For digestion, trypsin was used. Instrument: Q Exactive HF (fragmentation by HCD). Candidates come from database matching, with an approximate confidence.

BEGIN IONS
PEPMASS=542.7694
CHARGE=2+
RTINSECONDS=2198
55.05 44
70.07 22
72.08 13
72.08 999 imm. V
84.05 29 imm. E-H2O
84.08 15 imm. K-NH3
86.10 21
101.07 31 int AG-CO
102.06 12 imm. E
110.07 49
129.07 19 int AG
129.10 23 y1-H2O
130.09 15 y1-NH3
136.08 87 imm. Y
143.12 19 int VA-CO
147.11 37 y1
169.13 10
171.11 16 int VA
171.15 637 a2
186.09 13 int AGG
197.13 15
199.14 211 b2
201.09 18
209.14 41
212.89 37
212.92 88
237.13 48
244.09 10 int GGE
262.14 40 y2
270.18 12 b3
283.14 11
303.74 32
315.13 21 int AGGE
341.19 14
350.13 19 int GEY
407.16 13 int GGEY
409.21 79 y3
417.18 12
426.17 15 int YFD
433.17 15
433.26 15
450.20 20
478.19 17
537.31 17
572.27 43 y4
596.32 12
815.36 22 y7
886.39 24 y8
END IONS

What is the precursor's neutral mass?
Subtract 1.00728 from the m/z and multiply the result by 2: 1083.524 Da.

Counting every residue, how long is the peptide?
Residue count: 10.

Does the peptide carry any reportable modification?
No modification to report.

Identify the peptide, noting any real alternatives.
VVAGGEYFDK
Estimated confidence: confident, 99%
Other candidates: none

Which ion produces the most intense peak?
m/z 72.08 is imm. V: the immonium ion of valine.

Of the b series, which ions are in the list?
b2 and b3.

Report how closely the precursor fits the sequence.
The calculated m/z comes out at 542.7691, for an error of +0.5 ppm.